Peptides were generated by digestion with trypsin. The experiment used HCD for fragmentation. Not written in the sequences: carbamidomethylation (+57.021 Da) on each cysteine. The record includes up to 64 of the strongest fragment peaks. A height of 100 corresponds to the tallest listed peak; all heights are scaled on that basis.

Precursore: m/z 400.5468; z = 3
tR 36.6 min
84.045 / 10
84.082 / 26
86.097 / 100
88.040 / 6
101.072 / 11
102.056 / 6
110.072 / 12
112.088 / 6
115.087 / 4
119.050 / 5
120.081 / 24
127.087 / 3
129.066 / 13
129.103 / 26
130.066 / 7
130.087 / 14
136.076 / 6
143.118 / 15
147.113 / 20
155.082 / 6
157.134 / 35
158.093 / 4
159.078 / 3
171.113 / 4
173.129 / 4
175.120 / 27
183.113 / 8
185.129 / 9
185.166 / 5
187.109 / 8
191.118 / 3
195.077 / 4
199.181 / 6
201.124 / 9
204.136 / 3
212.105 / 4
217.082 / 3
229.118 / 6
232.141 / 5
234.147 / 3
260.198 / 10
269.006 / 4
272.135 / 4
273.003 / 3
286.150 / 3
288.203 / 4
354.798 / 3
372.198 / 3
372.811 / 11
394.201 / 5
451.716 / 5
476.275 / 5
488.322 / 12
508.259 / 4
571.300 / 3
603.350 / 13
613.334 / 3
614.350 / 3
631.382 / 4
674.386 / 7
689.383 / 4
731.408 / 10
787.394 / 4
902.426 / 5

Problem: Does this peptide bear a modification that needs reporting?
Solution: The answer is no.

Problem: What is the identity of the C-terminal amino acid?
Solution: Lysine, symbol K.

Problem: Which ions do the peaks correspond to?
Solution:
m/z 84.05: immonium E-H2O
m/z 84.08: immonium K-NH3
m/z 86.10: immonium L/I
m/z 88.04: immonium D
m/z 102.06: immonium E
m/z 110.07: immonium H
m/z 129.10: y1-H2O
m/z 130.09: y1-NH3
m/z 147.11: y1
m/z 157.13: a2
m/z 185.13: b2
m/z 260.20: y2
m/z 394.20: y7(2+)
m/z 451.72: y8(2+)
m/z 476.28: y4
m/z 508.26: y9(2+)
m/z 613.33: y5
m/z 787.39: y7
m/z 902.43: y8

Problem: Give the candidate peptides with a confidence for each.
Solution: ALLDSSHSELK
Match confidence: 0.99
Lower-ranked matches: nothing close

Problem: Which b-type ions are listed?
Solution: b2.

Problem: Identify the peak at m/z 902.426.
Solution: The signal at m/z 902.426 corresponds to y8, namely the last 8 residues (DSSHSELK), charge 1+.

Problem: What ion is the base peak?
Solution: The peak at m/z 86.097 is the ion immonium L/I, which here means the immonium ion of leucine or isoleucine.

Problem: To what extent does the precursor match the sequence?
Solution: m/z (calc) = 400.5471; error = -0.7 ppm.